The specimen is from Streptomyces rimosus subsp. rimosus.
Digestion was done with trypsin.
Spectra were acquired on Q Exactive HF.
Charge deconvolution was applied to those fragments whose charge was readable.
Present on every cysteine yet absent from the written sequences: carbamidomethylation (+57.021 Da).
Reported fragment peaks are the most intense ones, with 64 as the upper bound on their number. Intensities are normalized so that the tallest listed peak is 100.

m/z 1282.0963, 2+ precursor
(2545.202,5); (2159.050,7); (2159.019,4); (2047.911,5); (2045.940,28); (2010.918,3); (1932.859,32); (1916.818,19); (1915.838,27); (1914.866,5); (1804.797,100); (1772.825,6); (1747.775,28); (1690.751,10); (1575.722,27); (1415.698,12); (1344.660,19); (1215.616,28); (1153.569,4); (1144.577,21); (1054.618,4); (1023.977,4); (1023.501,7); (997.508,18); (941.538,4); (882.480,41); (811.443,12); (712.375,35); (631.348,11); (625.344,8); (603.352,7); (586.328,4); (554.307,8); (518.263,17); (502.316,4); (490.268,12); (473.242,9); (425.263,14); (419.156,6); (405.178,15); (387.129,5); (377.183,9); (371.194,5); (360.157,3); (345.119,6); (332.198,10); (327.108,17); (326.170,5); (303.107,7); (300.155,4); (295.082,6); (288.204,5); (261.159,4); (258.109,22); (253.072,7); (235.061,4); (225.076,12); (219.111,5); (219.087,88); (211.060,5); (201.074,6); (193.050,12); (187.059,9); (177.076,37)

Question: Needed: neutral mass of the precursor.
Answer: In daltons, 2562.178, from (m/z − 1.00728) × 2.

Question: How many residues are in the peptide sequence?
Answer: Residue count: 24.

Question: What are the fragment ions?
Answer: 288.20 [y2 +IR]; 425.26 [y3 +H]; 554.31 [y4 +E]; 625.34 [y5 +A]; 712.38 [y6 +S]; 811.44 [y7 +V]; 882.48 [y8 +A]; 997.51 [y9 +D]; 1144.58 [y10 +F]; 1215.62 [y11 +A]; 1344.66 [y12 +E]; 1415.70 [y13 +A]; 1575.72 [y14 +C]; 1690.75 [y15 +D]; 1747.78 [y16 +G]; 1804.80 [y17 +G]; 1932.86 [y18 +Q]; 2045.94 [y19 +L]; 2159.02 [y20 +L]; 258.11 [b3 +GEA]; 405.18 [b4 +F]; 518.26 [b5 +L]; 631.35 [b6 +L]; 1915.84 [y18-NH3]; 377.18 [a4]; 490.27 [a5]; 603.35 [a6]; 219.11 [internal AF]; 261.16 [internal FL]; 332.20 [internal AFL]

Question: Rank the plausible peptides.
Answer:
- GEAFLLQGGDCAEAFDAVSAEHIR (confidence 99%)